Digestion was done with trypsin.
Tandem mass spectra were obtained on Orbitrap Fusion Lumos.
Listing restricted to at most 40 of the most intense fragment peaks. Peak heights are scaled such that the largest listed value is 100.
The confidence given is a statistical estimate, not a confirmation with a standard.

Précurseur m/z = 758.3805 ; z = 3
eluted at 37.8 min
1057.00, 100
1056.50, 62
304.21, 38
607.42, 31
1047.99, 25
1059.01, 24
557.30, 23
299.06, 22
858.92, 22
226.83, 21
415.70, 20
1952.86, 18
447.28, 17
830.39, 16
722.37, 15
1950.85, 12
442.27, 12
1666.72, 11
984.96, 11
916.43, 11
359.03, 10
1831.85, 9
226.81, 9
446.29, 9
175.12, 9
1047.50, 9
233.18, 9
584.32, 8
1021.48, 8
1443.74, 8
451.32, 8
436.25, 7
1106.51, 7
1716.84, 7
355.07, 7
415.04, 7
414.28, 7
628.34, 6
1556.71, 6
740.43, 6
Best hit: (tmtpro)-HDASDFETNTEDK(tmtpro)R
ID confidence: 99%
Share of listed intensity explained: 39%; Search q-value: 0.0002; Precursor neutral mass: 2272.120 Da
Annotated peaks: 175.12 (y1), 607.42 (y2), 304.21 (y2 2+), 584.32 (y7 2+), 1443.74 (y9), 722.37 (y9 2+), 1716.84 (y12), 858.92 (y12 2+), 1831.85 (y13), 916.43 (y13 2+), 442.27 (b1), 557.30 (b2), 628.34 (b3), 830.39 (b5), 415.70 (b5 2+), 1106.51 (b7), 1666.72 (b12), 414.28 (a1)